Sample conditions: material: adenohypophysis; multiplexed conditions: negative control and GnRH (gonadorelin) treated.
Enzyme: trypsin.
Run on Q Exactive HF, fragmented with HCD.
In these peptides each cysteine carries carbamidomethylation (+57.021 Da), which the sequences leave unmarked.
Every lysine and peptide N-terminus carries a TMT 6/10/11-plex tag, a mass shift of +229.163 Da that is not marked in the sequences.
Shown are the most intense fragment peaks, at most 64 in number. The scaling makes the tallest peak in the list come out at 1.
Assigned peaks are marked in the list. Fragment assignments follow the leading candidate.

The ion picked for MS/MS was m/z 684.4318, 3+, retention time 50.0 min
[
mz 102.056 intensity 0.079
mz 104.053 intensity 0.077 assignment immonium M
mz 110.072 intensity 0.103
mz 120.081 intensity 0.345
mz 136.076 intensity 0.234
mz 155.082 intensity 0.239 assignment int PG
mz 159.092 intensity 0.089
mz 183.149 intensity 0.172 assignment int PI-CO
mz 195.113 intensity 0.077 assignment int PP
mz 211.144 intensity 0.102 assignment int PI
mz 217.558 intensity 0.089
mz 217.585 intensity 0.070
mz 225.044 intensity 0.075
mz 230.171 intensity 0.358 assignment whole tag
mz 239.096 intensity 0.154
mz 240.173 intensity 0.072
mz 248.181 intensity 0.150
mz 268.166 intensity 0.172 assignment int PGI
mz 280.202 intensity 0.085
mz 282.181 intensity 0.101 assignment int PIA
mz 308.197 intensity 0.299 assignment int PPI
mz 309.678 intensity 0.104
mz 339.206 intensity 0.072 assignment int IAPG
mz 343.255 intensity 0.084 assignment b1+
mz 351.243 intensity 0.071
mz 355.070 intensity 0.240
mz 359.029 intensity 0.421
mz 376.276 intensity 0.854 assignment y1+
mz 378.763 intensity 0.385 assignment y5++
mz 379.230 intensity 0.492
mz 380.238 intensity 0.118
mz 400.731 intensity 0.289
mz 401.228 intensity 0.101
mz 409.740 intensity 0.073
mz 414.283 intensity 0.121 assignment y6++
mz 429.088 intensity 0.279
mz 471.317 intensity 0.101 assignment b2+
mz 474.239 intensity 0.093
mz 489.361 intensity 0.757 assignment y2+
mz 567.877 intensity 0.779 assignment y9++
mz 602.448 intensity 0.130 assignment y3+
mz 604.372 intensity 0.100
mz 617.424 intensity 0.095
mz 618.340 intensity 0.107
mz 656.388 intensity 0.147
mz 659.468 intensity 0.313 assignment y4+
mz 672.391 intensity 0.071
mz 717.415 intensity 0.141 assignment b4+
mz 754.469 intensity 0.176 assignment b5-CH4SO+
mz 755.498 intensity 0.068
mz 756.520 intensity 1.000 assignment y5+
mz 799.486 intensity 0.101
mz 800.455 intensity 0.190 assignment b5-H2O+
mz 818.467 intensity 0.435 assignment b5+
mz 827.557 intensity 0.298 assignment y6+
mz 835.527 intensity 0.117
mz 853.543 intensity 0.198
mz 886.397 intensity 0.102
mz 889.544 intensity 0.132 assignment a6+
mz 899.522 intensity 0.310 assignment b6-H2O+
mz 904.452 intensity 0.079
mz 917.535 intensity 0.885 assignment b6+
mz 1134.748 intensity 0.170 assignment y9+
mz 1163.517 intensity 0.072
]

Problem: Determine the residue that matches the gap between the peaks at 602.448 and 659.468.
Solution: For a gap of 57.020, the match is glycine (G), with residue mass 57.021.

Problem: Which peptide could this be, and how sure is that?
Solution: LQM(+15.99)VTVPPIAPGILK (confidence 0.99)

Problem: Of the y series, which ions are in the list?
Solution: y1, y2, y3, y4, y5, y6 and y9.

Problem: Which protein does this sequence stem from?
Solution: DOP1 leucine zipper like protein B (Dop1b, A0ABK0LFK5), residues 847 to 861 (shared; other genes: 1).